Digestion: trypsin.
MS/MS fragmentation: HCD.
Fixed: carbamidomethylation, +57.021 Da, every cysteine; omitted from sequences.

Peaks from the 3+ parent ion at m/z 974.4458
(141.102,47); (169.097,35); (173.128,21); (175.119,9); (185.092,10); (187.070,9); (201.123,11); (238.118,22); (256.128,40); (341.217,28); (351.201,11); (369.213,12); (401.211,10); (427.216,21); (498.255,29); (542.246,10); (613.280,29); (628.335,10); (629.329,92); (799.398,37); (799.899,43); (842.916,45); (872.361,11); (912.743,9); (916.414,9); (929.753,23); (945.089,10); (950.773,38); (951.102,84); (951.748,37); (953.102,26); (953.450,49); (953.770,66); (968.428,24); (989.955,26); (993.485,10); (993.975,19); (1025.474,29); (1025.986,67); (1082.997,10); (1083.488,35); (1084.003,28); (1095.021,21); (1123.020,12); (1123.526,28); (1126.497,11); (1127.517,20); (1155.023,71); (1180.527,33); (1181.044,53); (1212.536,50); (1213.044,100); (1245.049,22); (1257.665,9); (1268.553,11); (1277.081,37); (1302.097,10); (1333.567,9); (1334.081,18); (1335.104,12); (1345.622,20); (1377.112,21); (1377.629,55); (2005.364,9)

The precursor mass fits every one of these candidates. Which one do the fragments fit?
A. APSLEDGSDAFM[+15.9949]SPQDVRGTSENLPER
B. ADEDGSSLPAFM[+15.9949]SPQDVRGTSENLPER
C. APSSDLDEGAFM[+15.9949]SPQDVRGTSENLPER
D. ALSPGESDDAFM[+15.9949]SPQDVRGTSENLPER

Answer: A (APSLEDGSDAFM[+15.9949]SPQDVRGTSENLPER).

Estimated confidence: 0.99
Peaks accounted for:
175.119 y1
401.211 y3
628.335 y5
1257.665 y11
629.329 y11^2
799.398 y14^2
842.916 y15^2
989.955 y17^2
1025.474 y18^2
1126.497 y20^2
1155.023 y21^2
1212.536 y22^2
1377.112 y25^2
169.097 b2
256.128 b3
369.213 b4
498.255 b5
613.280 b6
872.361 b9
993.485 y18-CH4SO^2
1123.020 y21-CH4SO^2
1268.553 y23-NH3^2
238.118 b3-H2O
351.201 b4-H2O
141.102 a2
341.217 a4
968.428 precursor-H2O^3
173.128 internal SL-CO
185.092 internal PS
187.070 internal DA
201.123 internal SL
427.216 internal PSLE
542.246 internal PSLED
799.899 y14^2 13C
1123.526 y21-CH4SO^2 13C
1213.044 y22^2 13C